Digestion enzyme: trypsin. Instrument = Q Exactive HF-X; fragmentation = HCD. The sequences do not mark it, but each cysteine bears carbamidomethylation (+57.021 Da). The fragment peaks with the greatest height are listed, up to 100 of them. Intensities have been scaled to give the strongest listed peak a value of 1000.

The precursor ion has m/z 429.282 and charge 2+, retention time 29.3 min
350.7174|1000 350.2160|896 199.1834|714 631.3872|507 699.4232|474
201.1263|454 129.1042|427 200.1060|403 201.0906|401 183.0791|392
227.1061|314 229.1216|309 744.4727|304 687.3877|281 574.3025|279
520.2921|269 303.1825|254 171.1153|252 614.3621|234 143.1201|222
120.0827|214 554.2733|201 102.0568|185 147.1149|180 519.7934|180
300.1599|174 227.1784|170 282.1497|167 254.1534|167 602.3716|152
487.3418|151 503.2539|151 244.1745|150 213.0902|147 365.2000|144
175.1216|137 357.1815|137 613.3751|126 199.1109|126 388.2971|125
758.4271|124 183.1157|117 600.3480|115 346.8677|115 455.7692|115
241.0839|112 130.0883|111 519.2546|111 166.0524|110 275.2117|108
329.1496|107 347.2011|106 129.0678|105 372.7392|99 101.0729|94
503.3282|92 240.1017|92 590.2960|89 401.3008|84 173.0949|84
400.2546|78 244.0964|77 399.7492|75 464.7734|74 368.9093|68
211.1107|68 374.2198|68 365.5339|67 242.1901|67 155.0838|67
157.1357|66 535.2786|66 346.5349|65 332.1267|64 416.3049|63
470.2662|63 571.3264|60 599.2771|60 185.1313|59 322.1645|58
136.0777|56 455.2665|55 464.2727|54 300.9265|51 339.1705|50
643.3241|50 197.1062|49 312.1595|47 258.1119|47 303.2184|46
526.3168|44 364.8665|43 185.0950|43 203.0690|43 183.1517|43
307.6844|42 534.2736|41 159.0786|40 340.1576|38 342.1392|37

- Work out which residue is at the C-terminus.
  Lysine, K.

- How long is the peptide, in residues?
  It has 7 residues.

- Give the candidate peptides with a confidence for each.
  LLQDIKK
Confidence: secure

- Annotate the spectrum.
  147.1149	y1
275.2117	y2
388.2971	y3
503.3282	y4
631.3872	y5
744.4727	y6
372.7392	y6²⁺
227.1784	b2
470.2662	b4
129.1042	y1-H2O
130.0883	y1-NH3
613.3751	y5-H2O
614.3621	y5-NH3
307.6844	y5-NH3²⁺
199.1834	a2
101.0729	imm Q
Further peaks fit a co-eluting peptide: VALAEAQR (2+, m/z 429.25): b2 171.1153, y1 175.1216, y2 303.1825, y3 374.2198, y5 574.3025, y6 687.3877, y7 758.4271